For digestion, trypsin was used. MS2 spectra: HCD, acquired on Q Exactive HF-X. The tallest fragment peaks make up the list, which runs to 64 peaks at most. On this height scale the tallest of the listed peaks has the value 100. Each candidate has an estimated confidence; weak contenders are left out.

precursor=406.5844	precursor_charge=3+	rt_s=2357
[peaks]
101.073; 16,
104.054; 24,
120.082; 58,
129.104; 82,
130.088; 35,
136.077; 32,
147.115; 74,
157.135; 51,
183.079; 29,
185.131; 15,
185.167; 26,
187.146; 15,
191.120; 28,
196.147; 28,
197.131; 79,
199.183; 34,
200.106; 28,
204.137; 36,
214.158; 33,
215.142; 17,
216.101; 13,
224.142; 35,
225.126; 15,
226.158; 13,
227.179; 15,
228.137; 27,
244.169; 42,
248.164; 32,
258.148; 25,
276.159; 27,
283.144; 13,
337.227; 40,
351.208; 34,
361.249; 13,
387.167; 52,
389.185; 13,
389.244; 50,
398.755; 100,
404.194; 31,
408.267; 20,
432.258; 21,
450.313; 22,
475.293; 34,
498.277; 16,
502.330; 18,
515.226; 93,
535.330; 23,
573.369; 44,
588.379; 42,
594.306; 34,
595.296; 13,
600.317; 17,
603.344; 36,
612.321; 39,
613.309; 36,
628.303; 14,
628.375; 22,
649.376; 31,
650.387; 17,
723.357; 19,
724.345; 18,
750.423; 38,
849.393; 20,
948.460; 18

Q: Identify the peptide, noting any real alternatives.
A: QLILTNYKPK
Certainty: 99%

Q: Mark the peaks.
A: 101.073 a1, 129.104 y1-H2O, 130.088 y1-NH3, 136.077 immonium Y, 147.115 y1, 214.158 a2, 224.142 b2-H2O, 225.126 b2-NH3, 226.158 y2-H2O, 244.169 y2, 337.227 b3-H2O, 432.258 y7++, 450.313 b4-H2O, 535.330 y4, 649.376 y5, 750.423 y6
Probably mixed in: RDDQIINLTK (3+, m/z 405.90): 248.164 y2, 361.249 y3, 387.167 b3, 475.293 y4, 515.226 b4, 588.379 y5